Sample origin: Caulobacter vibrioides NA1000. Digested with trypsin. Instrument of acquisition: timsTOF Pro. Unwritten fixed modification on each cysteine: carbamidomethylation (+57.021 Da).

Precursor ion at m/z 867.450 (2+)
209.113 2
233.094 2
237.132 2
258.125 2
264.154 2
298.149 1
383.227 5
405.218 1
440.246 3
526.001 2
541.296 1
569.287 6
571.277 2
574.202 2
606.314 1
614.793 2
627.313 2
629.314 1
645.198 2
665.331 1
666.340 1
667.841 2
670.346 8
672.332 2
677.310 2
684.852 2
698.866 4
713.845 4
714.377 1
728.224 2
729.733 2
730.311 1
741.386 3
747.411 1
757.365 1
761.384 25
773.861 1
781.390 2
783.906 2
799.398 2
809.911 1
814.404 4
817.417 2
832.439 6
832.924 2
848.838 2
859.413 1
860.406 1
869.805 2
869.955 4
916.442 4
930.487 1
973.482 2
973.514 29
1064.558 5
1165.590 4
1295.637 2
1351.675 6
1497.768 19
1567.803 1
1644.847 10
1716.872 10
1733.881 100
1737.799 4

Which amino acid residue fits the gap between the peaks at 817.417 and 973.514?
Taking the difference yields 156.097, in agreement with arginine (R), residue mass 156.101.

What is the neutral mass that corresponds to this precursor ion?
(m/z − 1.00728) × 2 = 1732.885 Da.

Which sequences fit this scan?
{"APTLGETFRPPTQTFA": "very high, 99%"}

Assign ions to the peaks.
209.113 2 none
233.094 2 none
237.132 2 none
258.125 2 none
264.154 2 none
298.149 1 none
383.227 5 b4
405.218 1 none
440.246 3 b5
526.001 2 none
541.296 1 a6
569.287 6 b6
571.277 2 none
574.202 2 none
606.314 1 none
614.793 2 none
627.313 2 none
629.314 1 none
645.198 2 none
665.331 1 none
666.340 1 none
667.841 2 none
670.346 8 b7
672.332 2 int PPTQTF
677.310 2 none
684.852 2 none
698.866 4 b13²⁺
713.845 4 none
714.377 1 none
728.224 2 none
729.733 2 none
730.311 1 none
741.386 3 none
747.411 1 none
757.365 1 none
761.384 25 y7
773.861 1 none
781.390 2 none
783.906 2 none
799.398 2 b8-H2O
809.911 1 none
814.404 4 b15-NH3²⁺
817.417 2 b8
832.439 6 none
832.924 2 none
848.838 2 none
859.413 1 none
860.406 1 none
869.805 2 none
869.955 4 none
916.442 4 none
930.487 1 none
973.482 2 none
973.514 29 b9
1064.558 5 y9
1165.590 4 y10
1295.637 2 none
1351.675 6 y12
1497.768 19 b14
1567.803 1 none
1644.847 10 b15
1716.872 10 none
1733.881 100 parent
1737.799 4 none